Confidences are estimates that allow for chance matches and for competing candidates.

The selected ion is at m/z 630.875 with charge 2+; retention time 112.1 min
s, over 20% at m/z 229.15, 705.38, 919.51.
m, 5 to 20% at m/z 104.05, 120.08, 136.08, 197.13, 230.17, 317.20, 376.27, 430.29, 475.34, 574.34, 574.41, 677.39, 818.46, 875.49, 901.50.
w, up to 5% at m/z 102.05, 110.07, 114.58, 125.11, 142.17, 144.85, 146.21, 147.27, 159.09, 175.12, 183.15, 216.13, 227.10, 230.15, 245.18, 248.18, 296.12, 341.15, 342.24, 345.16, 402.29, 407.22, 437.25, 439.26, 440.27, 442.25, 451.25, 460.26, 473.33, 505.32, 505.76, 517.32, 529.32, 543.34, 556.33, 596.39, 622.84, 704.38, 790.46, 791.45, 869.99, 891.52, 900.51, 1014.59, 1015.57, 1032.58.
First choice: [+229.1629]-SLSGMLTLPL
Assignment confidence: 0.99
Calculated monoisotopic mass: 1259.7362 Da
Matched intensity: 66%
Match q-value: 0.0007
Cleavage: one end was not made by the enzyme
Fragment annotation:
y2: 229.15
y3: 342.24
b1: 317.20
b2: 430.29
b3: 517.32
b4: 574.34
b5: 705.38
b6: 818.46
b7: 919.51
b4-H2O: 556.33
b7-H2O: 901.50
b8-H2O: 1014.59
a2: 402.29
a5: 677.39
a6: 790.46
a7: 891.52
M immonium: 104.05
tag ion: 230.17

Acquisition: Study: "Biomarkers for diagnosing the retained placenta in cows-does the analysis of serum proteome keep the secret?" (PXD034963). The material is from Bos taurus. Experimental condition: material: serum; time: 12-24 h after calving; mixed groups: retained placenta and physiologic puerperium samples plus pooled internal standard. The sample was digested using trypsin. Analysis was carried out on Q Exactive.